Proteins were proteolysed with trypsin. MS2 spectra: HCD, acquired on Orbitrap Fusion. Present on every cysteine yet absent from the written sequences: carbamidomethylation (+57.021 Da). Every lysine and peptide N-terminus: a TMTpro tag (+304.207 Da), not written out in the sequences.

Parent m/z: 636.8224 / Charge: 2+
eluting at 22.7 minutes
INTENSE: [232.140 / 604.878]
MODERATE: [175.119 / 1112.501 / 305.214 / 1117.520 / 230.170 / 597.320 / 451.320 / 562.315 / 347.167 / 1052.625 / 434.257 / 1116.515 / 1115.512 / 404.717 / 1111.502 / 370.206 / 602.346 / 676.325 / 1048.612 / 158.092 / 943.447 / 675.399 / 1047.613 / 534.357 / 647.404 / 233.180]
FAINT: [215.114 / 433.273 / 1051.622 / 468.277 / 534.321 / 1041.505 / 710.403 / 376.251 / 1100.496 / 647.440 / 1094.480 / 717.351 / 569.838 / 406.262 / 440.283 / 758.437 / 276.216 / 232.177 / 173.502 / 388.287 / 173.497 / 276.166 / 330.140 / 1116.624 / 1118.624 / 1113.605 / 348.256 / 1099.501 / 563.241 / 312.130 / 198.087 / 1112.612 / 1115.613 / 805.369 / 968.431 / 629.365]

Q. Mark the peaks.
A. 175.119 y1 +R; 232.140 y2 +G; 347.167 y3 +D; 563.241 y5 +SE; 676.325 y6 +L; 805.369 y7 +E; 468.277 b1 +Y; 597.320 b2 +E; 710.403 b3 +L; 1041.505 b6 +SED; 158.092 y1-NH3; 215.114 y2-NH3; 330.140 y3-NH3; 440.283 a1; 305.214 whole tag

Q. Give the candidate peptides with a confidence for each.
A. {"YELSEDGR": "very strong, 99%"}

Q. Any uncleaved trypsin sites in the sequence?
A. No, none.